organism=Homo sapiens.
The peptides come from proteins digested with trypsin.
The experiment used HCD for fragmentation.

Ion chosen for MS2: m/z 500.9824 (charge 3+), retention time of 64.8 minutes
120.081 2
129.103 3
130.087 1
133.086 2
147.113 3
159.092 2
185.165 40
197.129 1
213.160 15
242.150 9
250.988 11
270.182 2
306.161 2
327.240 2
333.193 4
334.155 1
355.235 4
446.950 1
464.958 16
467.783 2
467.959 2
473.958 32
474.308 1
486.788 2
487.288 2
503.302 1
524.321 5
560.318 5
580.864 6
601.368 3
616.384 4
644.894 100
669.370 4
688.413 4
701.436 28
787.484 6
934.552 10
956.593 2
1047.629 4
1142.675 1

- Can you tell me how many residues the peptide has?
  14 residues long.

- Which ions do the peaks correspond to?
  y12²⁺ 644.894; a2 185.165; y13²⁺ 701.436; b2 213.160; y8 934.552; internal LGA 242.150; y7 787.484; y10²⁺ 580.864; y5 560.318; y9²⁺ 524.321; y2 333.193; internal LGAL 355.235; y6 688.413; y11²⁺ 616.384; y9 1047.629; y1-H2O 129.103; y1 147.113; y8²⁺ 467.783; immonium W 159.092; y13³⁺ 467.959; immonium F 120.081; b3 270.182; y4 503.302; y1-NH3 130.087

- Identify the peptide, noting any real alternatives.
  VLGALLFVKGAVWK
Reliability: 99%